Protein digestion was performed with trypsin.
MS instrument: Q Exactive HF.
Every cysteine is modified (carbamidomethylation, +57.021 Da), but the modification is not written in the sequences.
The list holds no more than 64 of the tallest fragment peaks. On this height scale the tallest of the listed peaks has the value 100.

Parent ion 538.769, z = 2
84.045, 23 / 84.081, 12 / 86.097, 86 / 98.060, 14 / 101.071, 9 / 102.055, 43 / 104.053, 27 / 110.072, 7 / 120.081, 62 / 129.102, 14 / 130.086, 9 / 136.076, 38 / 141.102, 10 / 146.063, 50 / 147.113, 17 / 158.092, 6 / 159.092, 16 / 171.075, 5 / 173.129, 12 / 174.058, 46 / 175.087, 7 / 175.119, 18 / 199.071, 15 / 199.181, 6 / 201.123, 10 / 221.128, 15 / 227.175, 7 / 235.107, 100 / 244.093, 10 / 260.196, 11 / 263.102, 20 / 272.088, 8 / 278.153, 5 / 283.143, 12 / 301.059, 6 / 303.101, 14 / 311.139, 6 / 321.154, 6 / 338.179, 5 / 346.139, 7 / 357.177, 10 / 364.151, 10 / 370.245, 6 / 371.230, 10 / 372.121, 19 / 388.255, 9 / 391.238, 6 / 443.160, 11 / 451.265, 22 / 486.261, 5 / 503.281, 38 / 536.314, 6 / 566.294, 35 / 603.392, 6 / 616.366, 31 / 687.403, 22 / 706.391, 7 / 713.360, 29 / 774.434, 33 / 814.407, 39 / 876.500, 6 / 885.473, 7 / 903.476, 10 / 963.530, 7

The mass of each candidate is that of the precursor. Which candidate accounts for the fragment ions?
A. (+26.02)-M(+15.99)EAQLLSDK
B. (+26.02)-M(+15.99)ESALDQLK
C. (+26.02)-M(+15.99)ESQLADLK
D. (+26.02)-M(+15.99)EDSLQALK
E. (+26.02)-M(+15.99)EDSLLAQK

(+26.02)-M(+15.99)ESALDQLK, labeled B. For the b and y ions, the match counts are 5 for A, 10 for B, 7 for C, 6 for D and 5 for E.

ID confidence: 0.90
Annotation: 147.11 y1, 260.20 y2, 388.26 y3, 503.28 y4, 616.37 y5, 687.40 y6, 774.43 y7, 903.48 y8, 174.06 b1, 303.10 b2, 129.10 y1-H2O, 130.09 y1-NH3, 370.25 y3-H2O, 371.23 y3-NH3, 885.47 y8-H2O, 372.12 b3-H2O, 443.16 b4-H2O, 146.06 a1, 357.18 internal LDQ, 84.05 immonium E-H2O, 84.08 immonium K-NH3, 86.10 immonium L/I, 101.07 immonium Q, 102.06 immonium E, 104.05 immonium M